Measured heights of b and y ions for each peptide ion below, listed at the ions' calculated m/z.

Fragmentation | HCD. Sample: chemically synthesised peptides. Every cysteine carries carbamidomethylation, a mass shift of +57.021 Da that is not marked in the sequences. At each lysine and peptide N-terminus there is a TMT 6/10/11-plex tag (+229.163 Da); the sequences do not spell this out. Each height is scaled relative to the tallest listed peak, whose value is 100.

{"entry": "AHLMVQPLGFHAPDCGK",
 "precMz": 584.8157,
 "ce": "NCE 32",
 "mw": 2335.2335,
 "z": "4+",
 "Mz": [219.6367, 276.1788, 297.1676, 301.2073, 341.6990, 376.2757, 391.2332, 403.2074, 433.2972, 438.2662, 438.7260, 455.2625, 476.5816, 487.6060, 503.7889, 507.2554, 511.2850, 551.3503, 552.2906, 560.3309, 588.8417, 593.3278, 609.3004, 665.8424, 682.3908, 708.3548, 714.3688, 730.9053, 766.4239, 778.3981, 781.4592, 805.4075, 827.9323, 876.4446, 893.4525, 909.5178, 1013.5036, 1217.5935, 1323.7445],
 "h": [3, 39, 1, 6, 40, 12, 23, 16, 8, 36, 5, 21, 8, 2, 2, 9, 1, 35, 7, 2, 4, 14, 13, 10, 31, 6, 100, 3, 2, 2, 22, 57, 7, 18, 2, 9, 5, 1, 1],
 "ann": ["b2^2+", "b3^2+", "y3^2+", "b1", "b4^2+", "y1", "b5^2+", "y5^2+", "y2", "b2", "y6^2+", "b6^2+", "y11^3+", "b11^3+", "b7^2+", "y7^2+", "b12^3+", "b3", "y13^3+", "b8^2+", "b9^2+", "y3", "y9^2+", "y10^2+", "b4", "y4", "y11^2+", "b11^2+", "b12^2+", "y12^2+", "b5", "y5", "y13^2+", "y6", "y14^2+", "b6", "y7", "y9", "b10"]}

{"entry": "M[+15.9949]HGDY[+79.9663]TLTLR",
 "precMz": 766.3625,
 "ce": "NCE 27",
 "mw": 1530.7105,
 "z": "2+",
 "Mz": [175.1190, 288.2030, 377.2056, 389.2507, 502.3347, 514.2645, 515.6988, 571.2860, 578.2634, 603.3824, 622.7646, 679.3067, 686.3129, 846.4121, 961.4390, 1018.4605, 1143.4744, 1155.5194, 1357.6061],
 "h": [100, 28, 100, 20, 12, 51, 6, 9, 12, 7, 11, 11, 81, 80, 9, 53, 14, 64, 15],
 "ann": ["y1", "y2", "b1", "y3", "y4", "b2", "b6^2+", "b3", "y9^2+", "y5", "b8^2+", "b9^2+", "b4", "y6", "y7", "y8", "b7", "y9", "b9"]}

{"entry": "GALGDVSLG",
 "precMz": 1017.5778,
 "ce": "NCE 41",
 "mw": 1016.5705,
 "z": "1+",
 "Mz": [287.1917, 358.2288, 471.3128, 528.3343, 643.3613, 742.4297, 829.4617, 942.5458],
 "h": [7, 24, 14, 11, 100, 21, 25, 9],
 "ann": ["b1", "b2", "b3", "b4", "b5", "b6", "b7", "b8"]}

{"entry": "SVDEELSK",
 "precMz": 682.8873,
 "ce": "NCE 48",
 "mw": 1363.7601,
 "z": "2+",
 "Mz": [317.2022, 376.2757, 416.2707, 463.3078, 531.2976, 576.3918, 660.3402, 705.4344, 789.3828, 834.4770, 902.4669, 949.5040, 989.4989],
 "h": [84, 32, 26, 34, 100, 16, 39, 6, 37, 7, 5, 3, 2],
 "ann": ["b1", "y1", "b2", "y2", "b3", "y3", "b4", "y4", "b5", "y5", "b6", "y6", "b7"]}

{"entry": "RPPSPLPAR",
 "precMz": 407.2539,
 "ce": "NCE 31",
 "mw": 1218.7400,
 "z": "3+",
 "Mz": [172.1080, 175.1190, 193.6393, 246.1561, 277.1765, 290.6920, 334.2081, 343.2088, 382.7345, 386.2713, 417.7452, 439.2765, 456.2929, 487.8029, 523.3214, 553.3456, 640.3777, 667.4089, 737.4304, 834.4832, 877.5457],
 "h": [6, 76, 8, 6, 12, 3, 30, 71, 5, 7, 18, 100, 15, 32, 66, 95, 13, 2, 8, 22, 8],
 "ann": ["y3^2+", "y1", "b1^2+", "y2", "y5^2+", "b3^2+", "b4^2+", "y3", "b5^2+", "b1", "y8^2+", "b6^2+", "y4", "b7^2+", "b8^2+", "y5", "y6", "b4", "y7", "y8", "b6"]}

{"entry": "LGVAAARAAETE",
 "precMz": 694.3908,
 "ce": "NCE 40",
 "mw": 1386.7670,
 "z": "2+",
 "Mz": [148.0604, 249.1081, 343.2543, 400.2757, 434.7820, 470.3005, 499.3441, 505.8191, 620.8642, 641.4184, 676.3260, 712.4555, 747.3632, 818.4003, 889.4374, 988.5058, 1045.5272],
 "h": [53, 58, 98, 82, 54, 13, 60, 18, 16, 97, 10, 39, 8, 20, 43, 13, 100],
 "ann": ["y1", "y2", "b1", "b2", "b7^2+", "b8^2+", "b3", "b9^2+", "b11^2+", "b5", "y6", "b6", "y7", "y8", "y9", "y10", "y11"]}

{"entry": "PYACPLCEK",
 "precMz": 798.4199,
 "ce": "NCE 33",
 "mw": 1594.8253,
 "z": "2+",
 "Mz": [376.2757, 490.2863, 505.3183, 561.3234, 665.3490, 721.3541, 778.4330, 875.4858, 931.4909, 1035.5165, 1091.5215, 1106.5536, 1220.5641, 1269.6169],
 "h": [61, 37, 17, 51, 29, 74, 9, 100, 11, 37, 4, 22, 15, 10],
 "ann": ["y1", "b2", "y2", "b3", "y3", "b4", "y4", "y5", "b6", "y6", "b7", "y7", "b8", "y8"]}

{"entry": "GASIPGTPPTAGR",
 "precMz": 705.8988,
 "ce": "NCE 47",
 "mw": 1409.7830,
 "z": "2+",
 "Mz": [175.1190, 232.1404, 287.1917, 299.6690, 303.1775, 358.2288, 404.2252, 445.2608, 501.2780, 558.3448, 598.3307, 699.3784, 712.4191, 756.3999, 813.4668, 853.4526, 966.5367, 1053.5687],
 "h": [23, 7, 25, 1, 8, 40, 3, 100, 6, 47, 29, 2, 12, 3, 6, 20, 2, 2],
 "ann": ["y1", "y2", "b1", "y6^2+", "y3", "b2", "y4", "b3", "y5", "b4", "y6", "y7", "b6", "y8", "b7", "y9", "y10", "y11"]}